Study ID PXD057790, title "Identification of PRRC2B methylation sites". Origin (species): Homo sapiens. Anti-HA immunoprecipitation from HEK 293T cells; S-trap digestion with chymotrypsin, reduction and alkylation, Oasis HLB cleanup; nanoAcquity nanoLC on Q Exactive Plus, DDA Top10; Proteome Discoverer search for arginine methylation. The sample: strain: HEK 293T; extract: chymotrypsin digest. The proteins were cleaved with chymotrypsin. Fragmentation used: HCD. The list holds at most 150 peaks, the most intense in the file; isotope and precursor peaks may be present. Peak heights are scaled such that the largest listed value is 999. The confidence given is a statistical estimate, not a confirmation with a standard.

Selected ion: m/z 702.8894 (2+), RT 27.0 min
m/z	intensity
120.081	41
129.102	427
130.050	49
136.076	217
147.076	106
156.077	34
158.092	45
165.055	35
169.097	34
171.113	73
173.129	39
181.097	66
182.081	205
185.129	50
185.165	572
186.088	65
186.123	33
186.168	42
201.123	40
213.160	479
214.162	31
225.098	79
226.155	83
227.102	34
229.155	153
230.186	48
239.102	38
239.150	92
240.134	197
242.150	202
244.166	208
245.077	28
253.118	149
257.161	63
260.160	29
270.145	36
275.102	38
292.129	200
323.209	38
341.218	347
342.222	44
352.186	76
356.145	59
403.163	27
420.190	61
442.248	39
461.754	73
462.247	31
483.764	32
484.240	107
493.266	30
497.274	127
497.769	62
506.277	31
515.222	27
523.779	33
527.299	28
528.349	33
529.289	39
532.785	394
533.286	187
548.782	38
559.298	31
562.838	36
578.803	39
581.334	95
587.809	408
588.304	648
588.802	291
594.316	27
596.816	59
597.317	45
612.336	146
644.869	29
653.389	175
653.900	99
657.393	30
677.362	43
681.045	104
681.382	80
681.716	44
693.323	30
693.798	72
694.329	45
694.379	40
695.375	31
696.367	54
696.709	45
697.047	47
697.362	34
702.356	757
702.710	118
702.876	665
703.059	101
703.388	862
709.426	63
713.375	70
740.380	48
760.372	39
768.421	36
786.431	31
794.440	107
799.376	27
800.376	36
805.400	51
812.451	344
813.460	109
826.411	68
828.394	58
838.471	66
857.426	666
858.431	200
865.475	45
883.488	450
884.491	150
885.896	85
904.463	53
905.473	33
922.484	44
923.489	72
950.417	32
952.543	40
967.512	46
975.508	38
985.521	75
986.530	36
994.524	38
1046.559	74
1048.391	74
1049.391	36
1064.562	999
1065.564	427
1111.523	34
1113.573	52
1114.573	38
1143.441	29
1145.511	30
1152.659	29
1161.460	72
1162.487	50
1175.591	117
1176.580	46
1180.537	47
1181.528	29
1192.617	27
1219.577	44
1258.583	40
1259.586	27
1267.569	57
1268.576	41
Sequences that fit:
1. VLQPEEKKTVAY | 99%
Calculated mass: 1403.7660 Da
Mass error: -1.3 ppm
Cleavages seen: 10 of 11
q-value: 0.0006
Source protein: Mitochondrial inner membrane m-AAA protease component AFG3L2 (AFG3L2, Q9Y4W6)
Organism: Homo sapiens
Order not fixed by the main ion series: V1-L2
Ions assigned: 136.076 = imm. Y | 171.113 = internal VA | 173.129 = internal TV-CO | 182.081 = y(1) | 185.165 = a(2) | 186.168 = a(2) iso1 | 201.123 = internal TV | 213.160 = b(2) | 214.162 = b(2) iso1 | 227.102 = internal PE | 242.150 = internal LQ | 253.118 = y(2) | 323.209 = b(3)-H2O | 341.218 = b(3) | 342.222 = b(3) iso1 | 352.186 = y(3) | 356.145 = internal PEE | 484.240 = internal PEEK | 523.779 = y(9)-H2O^2 | 527.299 = b(9)^2 | 532.785 = y(9)^2 | 533.286 = y(9)^2 iso1 | 581.334 = y(5) | 587.809 = y(10)-H2O^2 | 588.304 = y(10)-NH3^2 | 588.802 = y(10)-NH3^2 iso1 | 596.816 = y(10)^2 | 597.317 = y(10)^2 iso1 | 612.336 = internal PEEKK | 694.379 = precursor-NH3^2 | 709.426 = y(6) | 838.471 = y(7) | 952.543 = b(8) | 967.512 = y(8) | 1046.559 = y(9)-H2O | 1064.562 = y(9) | 1065.564 = y(9) iso1 | 1152.659 = b(10) | 1175.591 = y(10)-NH3 | 1192.617 = y(10)